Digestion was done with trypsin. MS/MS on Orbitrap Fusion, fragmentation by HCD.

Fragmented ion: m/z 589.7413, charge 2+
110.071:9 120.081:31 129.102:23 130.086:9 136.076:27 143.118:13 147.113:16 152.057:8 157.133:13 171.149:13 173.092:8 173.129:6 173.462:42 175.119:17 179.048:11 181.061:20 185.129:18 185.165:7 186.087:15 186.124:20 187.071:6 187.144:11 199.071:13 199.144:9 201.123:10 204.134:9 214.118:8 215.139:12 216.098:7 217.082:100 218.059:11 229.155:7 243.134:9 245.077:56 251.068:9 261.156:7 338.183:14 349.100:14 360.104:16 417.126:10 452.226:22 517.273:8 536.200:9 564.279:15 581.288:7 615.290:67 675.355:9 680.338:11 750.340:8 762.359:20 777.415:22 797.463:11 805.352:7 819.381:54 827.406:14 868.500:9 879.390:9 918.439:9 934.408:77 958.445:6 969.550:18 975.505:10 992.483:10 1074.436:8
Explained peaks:
175.119 → y1
338.183 → y2
452.226 → y3
615.290 → y4
762.359 → y5
819.381 → y6
934.408 → y7
245.077 → b2
360.104 → b3
417.126 → b4
217.082 → a2
120.081 → imm. F
136.076 → imm. Y
Plausible peptides:
* DEDGFYNYR, 0.99
Modified residues: none
Formula: C52H67N13O19
Monoisotopic mass: 1177.4676 Da
Matched intensity: 46%
Cleavages seen: 7 of 8
Probable co-eluting peptide: C[Carbamidomethyl]GMFYVNER/2 at m/z 588.25, with b2 218.059, b3 349.100, y4 517.273, y5 680.338, y6 827.406, y7 958.445